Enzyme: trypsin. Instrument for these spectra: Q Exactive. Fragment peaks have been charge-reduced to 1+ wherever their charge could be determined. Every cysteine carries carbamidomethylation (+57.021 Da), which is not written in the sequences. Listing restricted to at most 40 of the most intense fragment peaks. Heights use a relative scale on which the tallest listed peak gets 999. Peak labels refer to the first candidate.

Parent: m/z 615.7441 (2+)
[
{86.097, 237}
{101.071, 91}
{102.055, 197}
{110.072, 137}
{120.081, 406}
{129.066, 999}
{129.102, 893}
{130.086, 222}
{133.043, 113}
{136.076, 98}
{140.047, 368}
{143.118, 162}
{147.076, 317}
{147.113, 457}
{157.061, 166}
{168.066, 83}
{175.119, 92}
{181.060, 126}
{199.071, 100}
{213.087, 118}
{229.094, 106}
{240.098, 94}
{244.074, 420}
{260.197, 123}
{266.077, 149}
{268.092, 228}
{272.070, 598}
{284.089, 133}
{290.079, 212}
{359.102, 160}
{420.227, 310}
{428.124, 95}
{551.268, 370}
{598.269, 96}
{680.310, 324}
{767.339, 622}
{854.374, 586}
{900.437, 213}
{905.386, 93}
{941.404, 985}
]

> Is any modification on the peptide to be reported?
Modifications to report: none.

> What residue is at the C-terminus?
Lysine, written K.

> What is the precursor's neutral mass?
It comes to 1229.474 Da, via (m/z − 1.00728) × 2.

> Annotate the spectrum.
y1 +K at 147.113, y2 +L at 260.197, y3 +C at 420.227, y4 +M at 551.268, y5 +E at 680.310, y6 +S at 767.339, y7 +S at 854.374, y8 +S at 941.404, b2 +EC at 290.079, y1-H2O at 129.102, y1-NH3 at 130.086, b2-H2O at 272.070, b3-H2O at 359.102, a1 at 102.055, L/I immonium at 86.097, C(cam) immonium at 133.043

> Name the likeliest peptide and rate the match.
ECSSSEMCLK
Probability correct: 99%
Close rivals: none in contention

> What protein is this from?
Uncharacterized protein (NEMVEDRAFT_v1g233380, A7SMG5), residues 72 to 81.

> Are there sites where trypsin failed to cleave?
It has none.

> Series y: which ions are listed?
y1, y2, y3, y4, y5, y6, y7 and y8.